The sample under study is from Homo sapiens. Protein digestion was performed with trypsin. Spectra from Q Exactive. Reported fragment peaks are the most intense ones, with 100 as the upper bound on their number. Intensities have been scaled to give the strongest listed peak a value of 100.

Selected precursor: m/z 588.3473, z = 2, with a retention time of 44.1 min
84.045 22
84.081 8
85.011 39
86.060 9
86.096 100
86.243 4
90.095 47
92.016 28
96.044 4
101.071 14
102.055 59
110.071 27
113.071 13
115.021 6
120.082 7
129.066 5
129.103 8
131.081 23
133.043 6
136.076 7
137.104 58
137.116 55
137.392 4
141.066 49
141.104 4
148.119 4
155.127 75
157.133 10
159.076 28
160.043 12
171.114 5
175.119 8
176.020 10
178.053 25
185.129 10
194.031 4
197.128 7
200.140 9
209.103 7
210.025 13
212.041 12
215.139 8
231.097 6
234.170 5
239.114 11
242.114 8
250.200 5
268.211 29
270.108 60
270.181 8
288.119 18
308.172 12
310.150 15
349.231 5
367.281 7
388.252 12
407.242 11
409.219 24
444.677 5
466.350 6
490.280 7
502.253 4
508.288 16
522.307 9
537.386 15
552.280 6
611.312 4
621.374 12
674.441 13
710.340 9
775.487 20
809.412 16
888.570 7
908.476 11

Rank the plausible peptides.
GTEITHAVVIK[Label:13C(6)15N(2)] 0.99

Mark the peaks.
86.10 -> imm. L/I, 155.13 -> y1, 270.11 -> b3-H2O, 102.06 -> imm. E, 137.12 -> y1-H2O, 141.07 -> b2-H2O, 268.21 -> y2, 159.08 -> b2, 110.07 -> imm. H, 409.22 -> int. THAV, 131.08 -> a2, 84.05 -> imm. E-H2O, 775.49 -> y7, 288.12 -> b3, 809.41 -> b8, 310.15 -> int. THA, 537.39 -> y5, 674.44 -> y6, 388.25 -> y7^2, 308.17 -> int. HAV, 239.11 -> int. TH, 407.24 -> int. HAVV, 908.48 -> b9, 710.34 -> b7, 270.18 -> int. AVV, 215.14 -> int. IT, 367.28 -> y3, 197.13 -> int. IT-H2O, 888.57 -> y8, 209.10 -> int. HA, 231.10 -> int. TE, 466.35 -> y4, 171.11 -> int. AV, 250.20 -> y2-H2O, 502.25 -> b5

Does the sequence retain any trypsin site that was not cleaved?
None present.